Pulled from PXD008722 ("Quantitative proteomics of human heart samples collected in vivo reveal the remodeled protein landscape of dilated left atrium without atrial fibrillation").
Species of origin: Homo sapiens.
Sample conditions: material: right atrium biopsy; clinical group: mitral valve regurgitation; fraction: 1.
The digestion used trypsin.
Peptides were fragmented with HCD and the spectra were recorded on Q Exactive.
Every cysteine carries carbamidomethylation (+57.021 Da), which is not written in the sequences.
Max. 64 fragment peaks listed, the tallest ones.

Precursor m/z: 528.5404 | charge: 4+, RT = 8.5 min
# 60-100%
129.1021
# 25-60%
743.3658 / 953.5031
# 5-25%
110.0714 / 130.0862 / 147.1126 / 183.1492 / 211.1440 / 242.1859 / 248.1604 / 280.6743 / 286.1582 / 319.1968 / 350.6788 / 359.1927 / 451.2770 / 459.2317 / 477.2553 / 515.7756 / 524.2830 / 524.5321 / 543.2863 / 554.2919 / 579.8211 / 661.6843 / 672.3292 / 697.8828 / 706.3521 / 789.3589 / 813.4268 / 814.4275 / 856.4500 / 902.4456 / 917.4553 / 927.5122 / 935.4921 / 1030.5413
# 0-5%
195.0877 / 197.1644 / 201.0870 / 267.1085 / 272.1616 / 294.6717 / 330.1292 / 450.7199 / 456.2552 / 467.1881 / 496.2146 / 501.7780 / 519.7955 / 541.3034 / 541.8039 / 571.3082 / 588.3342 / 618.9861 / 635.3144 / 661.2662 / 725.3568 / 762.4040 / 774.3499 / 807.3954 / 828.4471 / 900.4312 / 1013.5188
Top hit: KKGHHEAEIKPLAQ[Deamidated]SHATK
Confidence: 70%
Lower-ranked matches: KKGHHEAELKPLAQ[Deamidated]SHATK (25%)
Annotation, taking the likeliest candidate: [(147.1126, "y1"), (248.1604, "y2"), (319.1968, "y3"), (456.2552, "y4"), (543.2863, "y5"), (672.3292, "y6"), (743.3658, "y7"), (856.4500, "y8"), (286.1582, "y8(3+)"), (953.5031, "y9"), (477.2553, "y9(2+)"), (541.3034, "y10(2+)"), (697.8828, "y13(2+)"), (762.4040, "y14(2+)"), (554.2919, "y15(3+)"), (618.9861, "y17(3+)"), (661.6843, "y18(3+)"), (129.1021, "b2(2+)"), (451.2770, "b4"), (588.3342, "b5"), (294.6717, "b5(2+)"), (359.1927, "b6(2+)"), (917.4553, "b8"), (459.2317, "b8(2+)"), (1030.5413, "b9"), (515.7756, "b9(2+)"), (579.8211, "b10(2+)"), (828.4471, "b15(2+)"), (130.0862, "y1-17"), (725.3568, "y7-18"), (935.4921, "y9-18"), (571.3082, "b5-17"), (350.6788, "b6-17(2+)"), (900.4312, "b8-17"), (450.7199, "b8-17(2+)"), (1013.5188, "b9-17"), (524.2830, "precursor-17(4+)"), (183.1492, "internal-PL-28"), (195.0877, "internal-GH"), (201.0870, "internal-EA"), (211.1440, "internal-PL"), (242.1859, "internal-IK"), (267.1085, "internal-HE"), (330.1292, "internal-EAE"), (467.1881, "internal-HEAE"), (635.3144, "internal-PLAQ[Deamidated]SH"), (110.0714, "imm(H)"), (524.5321, "precursor-17(4+)+i"), (541.8039, "y10(2+)+i")]